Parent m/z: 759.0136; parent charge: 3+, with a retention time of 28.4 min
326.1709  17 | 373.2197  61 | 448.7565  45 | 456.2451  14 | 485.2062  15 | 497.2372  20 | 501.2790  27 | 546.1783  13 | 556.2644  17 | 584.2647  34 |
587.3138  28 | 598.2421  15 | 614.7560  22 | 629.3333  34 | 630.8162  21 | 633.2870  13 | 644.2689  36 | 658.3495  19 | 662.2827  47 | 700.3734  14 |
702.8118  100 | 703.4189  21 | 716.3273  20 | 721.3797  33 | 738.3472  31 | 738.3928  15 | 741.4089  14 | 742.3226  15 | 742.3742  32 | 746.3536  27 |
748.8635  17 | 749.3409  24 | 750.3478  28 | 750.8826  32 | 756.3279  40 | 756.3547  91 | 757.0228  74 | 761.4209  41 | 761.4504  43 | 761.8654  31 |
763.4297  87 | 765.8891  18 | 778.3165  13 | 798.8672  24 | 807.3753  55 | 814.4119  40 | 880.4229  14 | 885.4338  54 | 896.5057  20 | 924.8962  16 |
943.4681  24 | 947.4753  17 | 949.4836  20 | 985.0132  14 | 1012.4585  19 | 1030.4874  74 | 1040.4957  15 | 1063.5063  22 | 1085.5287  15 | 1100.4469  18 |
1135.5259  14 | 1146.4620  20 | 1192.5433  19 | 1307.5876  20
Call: ESANLM[Oxidation]PGSENVSENAQQPTR [0.90]
Calculated mass: 2274.0183 Da | Share of listed intensity explained: 28% | Backbone bonds with an ion: 9 of 20
Fragment matches:
- 373.2197: y3+
- 497.2372: b5-H2O+
- 501.2790: y4+
- 584.2647: internal-PGSENV
- 629.3333: y5+
- 644.2689: b6-H2O+
- 662.2827: b6+
- 700.3734: y6+
- 750.3478: y14-NH3++
- 798.8672: y15-NH3++
- 807.3753: y15++
- 814.4119: y7+
- 943.4681: y8+
- 1030.4874: y9+
- 1146.4620: b11+

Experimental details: Sample origin: Arabidopsis thaliana. GS-tagged KNL2 was affinity-purified on IgG magnetic beads from PSB-D cell extracts, separated by SDS-PAGE, and the gel lanes were sliced and digested in-gel with trypsin. Peptides were run on a C18 nanoLC coupled to a maXis plus UHR-QTOF with DDA and CID. Sample details: extract: IgG bead affinity purification, in-gel tryptic digest. The sample was digested using trypsin. Instrument = maXis.